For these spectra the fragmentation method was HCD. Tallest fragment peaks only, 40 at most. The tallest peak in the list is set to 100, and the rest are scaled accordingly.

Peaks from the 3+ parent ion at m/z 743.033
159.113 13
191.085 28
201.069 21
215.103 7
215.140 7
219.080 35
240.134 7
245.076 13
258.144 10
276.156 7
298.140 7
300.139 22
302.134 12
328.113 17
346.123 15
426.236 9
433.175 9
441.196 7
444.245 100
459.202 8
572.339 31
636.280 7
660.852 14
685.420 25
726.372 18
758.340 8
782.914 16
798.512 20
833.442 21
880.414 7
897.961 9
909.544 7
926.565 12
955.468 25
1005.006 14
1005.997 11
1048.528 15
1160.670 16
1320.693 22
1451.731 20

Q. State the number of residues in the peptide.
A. Peptide length = 19 residues.

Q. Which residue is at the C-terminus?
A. Residue: lysine (K).

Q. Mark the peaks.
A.
276.16	y2+
444.25	y4+
572.34	y5+
685.42	y6+
798.51	y7+
926.57	y8+
1160.67	y10+
1320.69	y11+
660.85	y11++
1451.73	y12+
726.37	y12++
782.91	y13++
833.44	y14++
897.96	y15++
955.47	y16++
1005.01	y17++
1048.53	y18++
219.08	b2+
433.18	b4+
258.14	y2-H2O+
426.24	y4-H2O+
909.54	y8-NH3+
201.07	b2-H2O+
300.14	b3-H2O+
758.34	b7-H2O+
191.09	a2+
215.10	internal VD
215.14	internal TL
245.08	internal DE
298.14	internal PAE
302.13	internal SVD
328.11	internal DET-H2O
346.12	internal DET

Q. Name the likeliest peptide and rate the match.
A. MSVDETLMC[+57.0215]SFQILKPAEK (99%)